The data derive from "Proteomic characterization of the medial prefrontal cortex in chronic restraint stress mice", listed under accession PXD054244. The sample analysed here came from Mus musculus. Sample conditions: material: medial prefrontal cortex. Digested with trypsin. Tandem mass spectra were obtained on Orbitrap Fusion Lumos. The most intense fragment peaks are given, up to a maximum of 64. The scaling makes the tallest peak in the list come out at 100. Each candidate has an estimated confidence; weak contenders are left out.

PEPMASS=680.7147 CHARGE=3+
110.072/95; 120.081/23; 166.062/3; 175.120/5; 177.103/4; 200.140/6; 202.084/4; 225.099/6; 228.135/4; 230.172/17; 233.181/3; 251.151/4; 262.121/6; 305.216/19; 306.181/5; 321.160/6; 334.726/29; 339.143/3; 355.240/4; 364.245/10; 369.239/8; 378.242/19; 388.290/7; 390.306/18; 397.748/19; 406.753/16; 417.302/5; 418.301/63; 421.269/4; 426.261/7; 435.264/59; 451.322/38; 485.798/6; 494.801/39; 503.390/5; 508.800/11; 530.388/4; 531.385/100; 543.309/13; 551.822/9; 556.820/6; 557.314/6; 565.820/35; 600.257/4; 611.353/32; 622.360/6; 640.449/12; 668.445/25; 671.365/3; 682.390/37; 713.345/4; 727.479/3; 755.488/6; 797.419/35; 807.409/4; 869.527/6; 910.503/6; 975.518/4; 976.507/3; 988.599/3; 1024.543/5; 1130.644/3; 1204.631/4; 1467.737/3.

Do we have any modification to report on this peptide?
Yes. Present: a TMTpro tag on the N-terminus, carbamidomethylation on C12 and a TMTpro tag on K13.

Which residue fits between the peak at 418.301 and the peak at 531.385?
Gap of 113.084 observed, consistent with residue mass 113.084 for leucine or isoleucine (L/I).

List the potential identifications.
  [+304.2071]-IIHSGGFNLDAC[+57.0215]K[+304.2071] (99%)

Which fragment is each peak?
110.07 = immonium H, 120.08 = immonium F, 200.14 = internal NL-28, 202.08 = internal SGG, 225.10 = internal HS, 228.14 = internal NL, 251.15 = internal IH, 262.12 = internal FN, 305.22 = intact tag, 306.18 = y2^2, 334.73 = b3^2, 339.14 = internal HSGG, 369.24 = b4-18^2, 378.24 = b4^2, 390.31 = a1, 397.75 = b5-18^2, 406.75 = b5^2, 418.30 = b1, 426.26 = b6-18^2, 435.26 = b6^2, 451.32 = y1, 503.39 = a2, 508.80 = b7^2, 531.39 = b2, 556.82 = b8-18^2, 565.82 = b8^2, 611.35 = y2, 622.36 = b9^2, 640.45 = a3, 668.45 = b3, 671.37 = b10-17^2, 682.39 = y3, 797.42 = y4, 869.53 = b6, 910.50 = y5, 1024.54 = y6